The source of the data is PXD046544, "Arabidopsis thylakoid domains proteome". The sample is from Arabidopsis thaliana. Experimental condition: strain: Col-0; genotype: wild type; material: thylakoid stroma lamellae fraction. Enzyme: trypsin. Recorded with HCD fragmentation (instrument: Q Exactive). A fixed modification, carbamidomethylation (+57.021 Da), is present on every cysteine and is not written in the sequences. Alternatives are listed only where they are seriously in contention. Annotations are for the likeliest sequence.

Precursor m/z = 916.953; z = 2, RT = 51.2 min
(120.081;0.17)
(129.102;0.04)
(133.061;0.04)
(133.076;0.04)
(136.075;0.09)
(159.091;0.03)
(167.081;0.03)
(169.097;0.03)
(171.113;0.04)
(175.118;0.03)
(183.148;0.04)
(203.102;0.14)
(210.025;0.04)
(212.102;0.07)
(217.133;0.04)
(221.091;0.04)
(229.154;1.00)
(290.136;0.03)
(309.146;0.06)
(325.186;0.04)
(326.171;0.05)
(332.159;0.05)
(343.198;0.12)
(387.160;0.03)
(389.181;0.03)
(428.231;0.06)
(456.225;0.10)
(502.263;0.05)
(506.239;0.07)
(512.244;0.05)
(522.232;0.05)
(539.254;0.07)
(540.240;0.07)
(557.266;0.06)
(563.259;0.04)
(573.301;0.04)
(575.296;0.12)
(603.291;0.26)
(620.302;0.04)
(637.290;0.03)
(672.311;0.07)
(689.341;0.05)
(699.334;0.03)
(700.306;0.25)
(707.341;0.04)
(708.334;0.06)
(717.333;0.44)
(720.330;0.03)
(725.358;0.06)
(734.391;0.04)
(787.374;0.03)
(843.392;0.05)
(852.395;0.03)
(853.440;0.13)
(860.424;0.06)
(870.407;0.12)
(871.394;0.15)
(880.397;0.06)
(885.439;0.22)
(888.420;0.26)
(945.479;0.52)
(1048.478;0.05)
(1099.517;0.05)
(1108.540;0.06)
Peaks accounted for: [(229.15, "y2"), (343.20, "y3"), (734.39, "y6"), (945.48, "y9"), (1108.54, "y10"), (171.11, "b2"), (557.27, "b7"), (725.36, "b9"), (888.42, "b10"), (1099.52, "b13"), (325.19, "y3-H2O"), (326.17, "y3-NH3"), (620.30, "y5-NH3"), (539.25, "b7-H2O"), (540.24, "b7-NH3"), (637.29, "b8-NH3"), (707.34, "b9-H2O"), (708.33, "b9-NH3"), (870.41, "b10-H2O"), (871.39, "b10-NH3"), (860.42, "a10"), (169.10, "int. PA"), (212.10, "int. NP"), (332.16, "int. PAY"), (389.18, "int. AYPG"), (456.23, "int. PGGPF"), (506.24, "int. PFFN"), (603.29, "int. PFFNP"), (120.08, "immonium F"), (136.08, "immonium Y")]
Peptide: GLAGSGNPAYPGGPFFNPL (prob. 0.90)
Formula: C86H121N21O24
Explained intensity: 61%
Bonds covered: 7 of 18
Protein match: Photosystem I chlorophyll a/b-binding protein 3-1, chloroplastic (LHCA3, Q9SY97)
Position in protein: 191-209
Termini: one end was not made by the enzyme
Residues whose order the peaks leave open: G1-L2, A3-N7, P8-A9, P11-G13, P14-F16, P18-L19